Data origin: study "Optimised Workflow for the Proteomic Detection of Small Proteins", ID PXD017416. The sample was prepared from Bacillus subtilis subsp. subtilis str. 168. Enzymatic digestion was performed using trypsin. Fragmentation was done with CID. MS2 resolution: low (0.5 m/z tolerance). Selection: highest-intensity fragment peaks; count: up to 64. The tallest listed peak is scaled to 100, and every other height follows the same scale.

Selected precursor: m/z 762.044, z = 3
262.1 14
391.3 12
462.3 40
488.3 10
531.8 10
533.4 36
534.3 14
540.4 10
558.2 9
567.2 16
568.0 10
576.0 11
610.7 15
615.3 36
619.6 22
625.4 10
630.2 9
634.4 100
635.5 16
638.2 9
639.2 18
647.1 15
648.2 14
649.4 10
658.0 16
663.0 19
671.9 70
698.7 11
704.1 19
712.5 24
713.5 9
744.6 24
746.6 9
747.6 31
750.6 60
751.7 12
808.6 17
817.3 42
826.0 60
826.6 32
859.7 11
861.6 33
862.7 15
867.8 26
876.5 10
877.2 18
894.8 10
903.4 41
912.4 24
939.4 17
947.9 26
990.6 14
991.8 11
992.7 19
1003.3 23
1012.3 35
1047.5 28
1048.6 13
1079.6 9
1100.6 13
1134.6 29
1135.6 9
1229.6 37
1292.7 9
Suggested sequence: LEH[Carbamidomethyl]TINNLSASGENLTAAESR
Reliability: speculative
Alternatives: [Carbamidomethyl]-LEHTINNLSASGENLTAAESR (speculative); LE[Carbamidomethyl]HTINNLSASGENLTAAESR (speculative)
Precursor neutral mass: 2283.110 Da
Annotated peaks for the leading candidate: 262.1 y2, 391.3 y3, 462.3 y4, 533.4 y5, 534.3 y5 iso1, 540.4 b9 2+, 576.0 b10 2+, 619.6 b11 2+, 634.4 y6, 635.5 y6 iso1, 647.1 y13 2+, 712.5 b13 2+, 747.6 y7, 808.6 y16-H2O 2+, 817.3 y16 2+, 826.0 b15 2+, 861.6 y8, 862.7 y8 iso1, 876.5 b16 2+, 947.9 b18 2+, 990.6 y9, 992.7 b8, 1003.3 b19-H2O 2+, 1012.3 b19 2+, 1047.5 y10, 1048.6 y10 iso1, 1079.6 b9, 1134.6 y11, 1135.6 y11 iso1, 1292.7 y13